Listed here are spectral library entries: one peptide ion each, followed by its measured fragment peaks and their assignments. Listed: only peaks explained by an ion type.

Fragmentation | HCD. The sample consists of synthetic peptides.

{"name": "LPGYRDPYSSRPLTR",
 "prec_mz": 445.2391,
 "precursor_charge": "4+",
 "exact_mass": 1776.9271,
 "peak_list": {"799.440": [4, "y7-17"],"775.889": [6, "y13-17^2+"],"596.309": [3, "y10^2+"],"589.272": [25, "int PGYRD"],"555.622": [100, "y14^3+"],"538.796": [93, "y9^2+"],"529.794": [4, "y9-18^2+"],"523.271": [75, "y13^3+"],"504.263": [8, "y12^3+"],"492.217": [12, "int GYRD"],"490.270": [4, "y8^2+"],"486.305": [11, "y4"],"417.219": [24, "y14^4+ M+1"],"416.968": [35, "y14^4+"],"408.738": [10, "y7^2+"],"359.532": [4, "y9^3+"],"215.140": [4, "int LT"],"183.150": [4, "a2"],"175.119": [10, "y1"],"136.076": [8, "Y immonium"]}}
How sure: 99%

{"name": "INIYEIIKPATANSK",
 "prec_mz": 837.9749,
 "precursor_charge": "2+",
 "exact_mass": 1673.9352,
 "peak_list": {"1334.730": [29, "y12"],"1317.704": [5, "y12-17"],"1171.669": [28, "y11"],"1153.657": [4, "y11-18"],"1042.627": [27, "y10"],"929.541": [39, "y9"],"816.456": [46, "y8"],"799.431": [5, "y8-17"],"798.449": [6, "y8-18"],"781.429": [11, "y14^2+"],"746.406": [15, "b6"],"729.381": [7, "b6-17"],"724.414": [13, "y13^2+"],"688.362": [95, "y7"],"671.338": [8, "y7-17"],"670.354": [9, "y7-18"],"667.866": [16, "y12^2+"],"633.323": [26, "b5"],"616.294": [6, "b5-17"],"520.238": [16, "int NIYE"],"519.283": [9, "int IYEI"],"504.285": [6, "b4"],"406.197": [22, "int IYE"],"391.198": [7, "int NIY"],"348.189": [9, "y3"],"341.219": [36, "b3"],"293.113": [13, "int YE"],"277.154": [7, "int IY"],"249.160": [6, "int IY-28"],"234.145": [10, "y2"],"228.134": [100, "b2"],"211.108": [8, "b2-17"],"200.139": [11, "a2"],"147.112": [7, "y1"],"136.076": [7, "Y immonium"],"129.102": [15, "y1-18"]}}
How sure: 99%

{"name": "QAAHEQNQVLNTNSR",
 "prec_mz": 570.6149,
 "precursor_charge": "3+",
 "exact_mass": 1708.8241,
 "peak_list": {"907.402": [6, "b8"],"890.378": [12, "b8-17"],"803.438": [25, "y7"],"779.343": [15, "b7"],"762.318": [14, "b7-17"],"761.332": [6, "b7-18"],"704.369": [100, "y6"],"687.344": [11, "y6-17"],"665.300": [7, "b6"],"648.275": [15, "b6-17"],"591.285": [65, "y5"],"574.259": [15, "y5-17"],"573.276": [6, "y5-18"],"537.242": [12, "b5"],"520.216": [12, "b5-17"],"519.231": [7, "b5-18"],"477.242": [19, "y4"],"454.205": [8, "b8^2+"],"445.695": [18, "b8-17^2+"],"445.199": [19, "b8-18^2+"],"391.172": [12, "b4-17"],"381.665": [18, "b7-17^2+"],"381.170": [23, "b7-18^2+"],"376.194": [7, "y3"],"359.164": [8, "y3-17"],"324.150": [7, "b6-18^2+"],"175.119": [7, "y1"],"110.071": [9, "H immonium"]}}
How sure: 99%

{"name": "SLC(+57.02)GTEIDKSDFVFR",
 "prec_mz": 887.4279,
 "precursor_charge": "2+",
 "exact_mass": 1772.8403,
 "peak_list": {"1573.730": [16, "y13"],"1413.708": [42, "y12"],"1395.684": [9, "y12-18"],"1356.683": [19, "y11"],"1255.643": [32, "y10"],"1237.631": [10, "y10-18"],"1126.589": [54, "y9"],"1013.507": [83, "y8"],"996.478": [8, "y8-17"],"898.478": [100, "y7"],"881.459": [9, "y7-17"],"787.365": [14, "y13^2+"],"778.364": [10, "y13-18^2+"],"770.379": [59, "y6"],"683.348": [24, "y5"],"568.324": [98, "y4"],"448.152": [9, "int C(+57.02)GTE"],"361.153": [12, "b3"],"322.187": [16, "y2"],"319.107": [35, "int C(+57.02)GT"],"305.160": [16, "y2-17"],"301.096": [39, "int C(+57.02)GT-18"],"244.131": [11, "int DK"],"243.134": [12, "int EI"],"231.098": [22, "int TE"],"218.059": [26, "int C(+57.02)G"],"215.139": [12, "int EI-28"],"201.123": [33, "b2"],"175.119": [55, "y1"],"173.128": [96, "a2"],"133.043": [88, "C(cam) immonium"],"120.081": [18, "F immonium"]}}
How sure: 99%